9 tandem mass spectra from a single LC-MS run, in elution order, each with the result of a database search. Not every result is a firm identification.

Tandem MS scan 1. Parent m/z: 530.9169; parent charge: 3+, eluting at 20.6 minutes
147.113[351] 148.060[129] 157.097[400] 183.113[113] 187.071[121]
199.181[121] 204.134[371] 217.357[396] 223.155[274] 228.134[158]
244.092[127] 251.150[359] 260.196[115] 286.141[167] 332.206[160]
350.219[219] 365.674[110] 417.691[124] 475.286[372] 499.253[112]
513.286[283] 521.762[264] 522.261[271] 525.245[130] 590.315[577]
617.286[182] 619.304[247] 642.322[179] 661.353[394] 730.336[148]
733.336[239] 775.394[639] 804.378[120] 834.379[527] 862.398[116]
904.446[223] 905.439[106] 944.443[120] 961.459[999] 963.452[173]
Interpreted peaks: y2 204.134; b2 251.150; y1 147.113; b4 513.286; a2 223.155; y5 619.304; b3 350.219; b5 642.322; b3-H2O 332.206; y6-NH3 730.336; precursor-NH3+++ 525.245; y7 862.398; y6-NH3++ 365.674
Proposed peptide: HLVYESDQNK[Carboxymethyl]DGK
Est. probability: 0.70

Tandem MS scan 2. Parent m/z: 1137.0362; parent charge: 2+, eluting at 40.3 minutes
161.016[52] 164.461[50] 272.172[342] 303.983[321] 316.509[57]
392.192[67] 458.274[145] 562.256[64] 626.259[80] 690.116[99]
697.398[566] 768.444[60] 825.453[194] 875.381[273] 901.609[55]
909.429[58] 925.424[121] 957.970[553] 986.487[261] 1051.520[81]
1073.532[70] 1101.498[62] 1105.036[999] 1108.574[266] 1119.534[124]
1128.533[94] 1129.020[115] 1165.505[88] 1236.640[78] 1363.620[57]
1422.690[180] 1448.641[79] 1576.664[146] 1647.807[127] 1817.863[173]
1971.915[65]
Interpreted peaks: precursor-CH4SO++ 1105.036; y7 697.398; y20++ 957.970; y2 272.172; y12 1108.574; y21++ 986.487; y9 825.453; y15 1422.690; y19 1817.863; b17 1576.664; y4 458.274; y17 1647.807; precursor-NH3++ 1128.533; b12 1165.505; b7 626.259; y13 1236.640; b5-CH4SO 392.192; y21 1971.915; b12-CH4SO 1101.498; y8 768.444; y19++ 909.429
Proposed peptide: GPM[Oxidation]GPP[Oxidation]GPQGEQGPEGAPAASVPR
Est. probability: 0.45
Alternative assignments: GP[Oxidation]MGPP[Oxidation]GPQGEQGPEGAPAASVPR (0.25)
Same sequence; the site is what is uncertain.

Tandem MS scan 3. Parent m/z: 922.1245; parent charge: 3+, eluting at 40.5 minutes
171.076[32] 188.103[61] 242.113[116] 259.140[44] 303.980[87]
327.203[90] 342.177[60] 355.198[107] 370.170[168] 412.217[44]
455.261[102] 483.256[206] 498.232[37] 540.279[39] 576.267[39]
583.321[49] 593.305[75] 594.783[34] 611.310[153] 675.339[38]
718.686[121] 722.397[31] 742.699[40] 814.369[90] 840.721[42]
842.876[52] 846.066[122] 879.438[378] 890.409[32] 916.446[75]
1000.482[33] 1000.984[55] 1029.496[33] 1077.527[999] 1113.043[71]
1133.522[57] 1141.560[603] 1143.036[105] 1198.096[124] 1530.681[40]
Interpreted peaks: y25++ 1077.527; y27++ 1141.560; y31+++ 879.438; b6 483.256; b5 370.170; b8 611.310; y28++ 1198.096; b3 242.113; internal P[Oxidation]GAI 355.198; a6 455.261; y21++ 916.446; b8-H2O 593.305; y26++ 1113.043; a5 342.177; y23++ isotope 1000.984; a8 583.321; internal P[Oxidation]GAIG 412.217; b7 540.279; y23++ 1000.482; internal P[Oxidation]G 171.076; y8 722.397
Proposed peptide: GAP[Oxidation]GAIGAPGPAGANGDRGEAGPAGPAGPAGPR
Est. probability: 0.40

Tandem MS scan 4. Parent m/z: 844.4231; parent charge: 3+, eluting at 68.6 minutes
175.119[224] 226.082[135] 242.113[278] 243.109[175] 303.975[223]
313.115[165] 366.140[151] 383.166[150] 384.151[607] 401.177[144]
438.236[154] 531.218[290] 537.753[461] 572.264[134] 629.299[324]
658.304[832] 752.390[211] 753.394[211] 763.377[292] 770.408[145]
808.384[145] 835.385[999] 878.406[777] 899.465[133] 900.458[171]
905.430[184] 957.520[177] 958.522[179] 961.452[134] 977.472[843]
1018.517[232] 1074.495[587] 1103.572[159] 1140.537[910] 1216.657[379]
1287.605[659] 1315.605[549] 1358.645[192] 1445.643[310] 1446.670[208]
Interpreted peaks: y13++ 658.304; y10 1074.495; y13 1315.605; y10++ 537.753; b13 1216.657; y6 629.299; internal P[Oxidation]GA 242.113; y1 175.119; b12 1103.572; y9 961.452; y11-H2O++ 572.264
Proposed peptide: VVPLP[Oxidation]GPP[Oxidation]GAEGLPGSP[Oxidation]GFQGPQGDR
Est. probability: 0.30

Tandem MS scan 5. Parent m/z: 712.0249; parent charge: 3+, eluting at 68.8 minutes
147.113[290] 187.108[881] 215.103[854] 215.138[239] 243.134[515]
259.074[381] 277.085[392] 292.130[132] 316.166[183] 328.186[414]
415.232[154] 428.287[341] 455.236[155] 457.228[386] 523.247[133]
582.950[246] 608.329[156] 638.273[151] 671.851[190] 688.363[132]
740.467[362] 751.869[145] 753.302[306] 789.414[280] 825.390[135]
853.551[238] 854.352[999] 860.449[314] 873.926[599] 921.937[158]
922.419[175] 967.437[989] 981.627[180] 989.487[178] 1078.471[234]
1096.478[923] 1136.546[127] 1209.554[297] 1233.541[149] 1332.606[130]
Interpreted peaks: y8 860.449; y1 147.113; y7 789.414; y9 989.487; b9-H2O++ 455.236; y6 688.363; y10 1136.546
Proposed peptide: TVK[Carboxymethyl]GPDGLTAFEATDNQAIK
Est. probability: 0.35

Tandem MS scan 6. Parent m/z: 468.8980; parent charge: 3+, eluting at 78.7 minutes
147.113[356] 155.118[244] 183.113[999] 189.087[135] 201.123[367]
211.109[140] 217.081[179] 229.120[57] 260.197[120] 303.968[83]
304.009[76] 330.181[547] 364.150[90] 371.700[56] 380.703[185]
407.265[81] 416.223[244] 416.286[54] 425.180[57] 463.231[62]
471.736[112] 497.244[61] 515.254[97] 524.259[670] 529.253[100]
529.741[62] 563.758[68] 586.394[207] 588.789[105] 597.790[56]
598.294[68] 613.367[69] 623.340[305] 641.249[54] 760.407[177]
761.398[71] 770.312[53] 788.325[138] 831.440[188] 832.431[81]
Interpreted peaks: a2 201.123; y1 147.113; y5 623.340; y7++ 416.223; y7 831.440; y6++ 380.703; y6 760.407; b2-H2O 211.109; y2 260.197; y8++ 471.736; y10++ 588.789; y9++ 515.254; internal SEF 364.150; y3 407.265; internal AHSE 425.180; b2 229.120; y6-H2O++ 371.700
Proposed peptide: DLFSE[Dehydrated]AHSEFLK
Est. probability: 0.55
Alternative assignments: D[Dehydrated]LFSEAHSEFLK (0.30); DLFS[Dehydrated]EAHSEFLK (0.05)
Same sequence; the site is what is uncertain.

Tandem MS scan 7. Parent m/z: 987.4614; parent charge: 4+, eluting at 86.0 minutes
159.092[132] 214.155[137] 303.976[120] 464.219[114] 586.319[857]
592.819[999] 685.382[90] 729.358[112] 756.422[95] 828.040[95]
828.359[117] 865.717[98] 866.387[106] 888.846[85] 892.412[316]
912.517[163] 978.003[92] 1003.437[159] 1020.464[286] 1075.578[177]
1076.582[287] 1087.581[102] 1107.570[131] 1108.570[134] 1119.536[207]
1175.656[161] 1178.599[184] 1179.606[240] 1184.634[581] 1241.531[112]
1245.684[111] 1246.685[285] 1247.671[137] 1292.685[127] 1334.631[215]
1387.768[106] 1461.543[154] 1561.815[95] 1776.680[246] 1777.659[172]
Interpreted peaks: y8 892.412; y9 1020.464; y12 1334.631; y10 1119.536; y9-NH3 1003.437; a2 214.155; y4 464.219; b6-NH3 729.358
Proposed peptide: QILNNYPAEFSHEHMSTDQAANLSQVQGEIEGMEK with an M+1 precursor
Est. probability: 0.55

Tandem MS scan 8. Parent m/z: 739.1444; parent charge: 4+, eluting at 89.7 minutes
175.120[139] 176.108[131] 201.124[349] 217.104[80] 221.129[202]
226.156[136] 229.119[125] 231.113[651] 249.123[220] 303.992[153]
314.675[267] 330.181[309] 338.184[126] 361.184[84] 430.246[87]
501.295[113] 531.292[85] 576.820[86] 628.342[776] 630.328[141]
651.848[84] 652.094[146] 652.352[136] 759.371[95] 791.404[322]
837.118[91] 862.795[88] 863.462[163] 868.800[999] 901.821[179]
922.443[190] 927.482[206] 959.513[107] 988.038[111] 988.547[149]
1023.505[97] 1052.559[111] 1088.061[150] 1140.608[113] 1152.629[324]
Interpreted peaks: y25+++ 868.800; b2-H2O 231.113; internal TV 201.124; y11 1152.629; b3-H2O 330.181; b2 249.123; y9 927.482; a2 221.129; y26+++ 901.821; y21++ 1088.061; y19++ isotope 988.547; y25++++ isotope 652.094; internal PGFKAE 630.328; y2-H2O 226.156; internal EV 229.119; y5 501.295; y19++ 988.038; y20++ 1052.559; y18++ 959.513; internal PGFK 430.246; y11++ 576.820; y25++++ 651.848
Proposed peptide: FTVPGFKAEGPEVNVNLPKPDVDISGPK with an M+2 precursor
Est. probability: 0.90
Mods: none; Formula: C135H211N33O41; Bonds covered: 9 of 27; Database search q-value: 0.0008

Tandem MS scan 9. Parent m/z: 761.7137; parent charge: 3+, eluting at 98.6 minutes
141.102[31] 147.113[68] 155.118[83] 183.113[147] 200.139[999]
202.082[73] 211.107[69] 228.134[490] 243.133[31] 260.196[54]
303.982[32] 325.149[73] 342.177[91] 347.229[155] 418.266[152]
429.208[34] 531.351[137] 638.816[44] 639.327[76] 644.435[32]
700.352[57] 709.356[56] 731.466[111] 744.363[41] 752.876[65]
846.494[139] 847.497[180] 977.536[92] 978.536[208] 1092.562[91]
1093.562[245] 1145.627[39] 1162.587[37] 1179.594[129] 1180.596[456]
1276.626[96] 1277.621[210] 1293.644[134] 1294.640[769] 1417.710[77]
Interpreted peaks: -
Proposed peptide: no reliable match

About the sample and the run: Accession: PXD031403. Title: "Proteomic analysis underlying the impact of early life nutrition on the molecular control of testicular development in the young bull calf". The biological source of the sample is Bos taurus. Recorded for this sample: material: testes parenchyma. Proteins were digested with trypsin. Tandem mass spectra were obtained on Q Exactive by means of HCD fragmentation.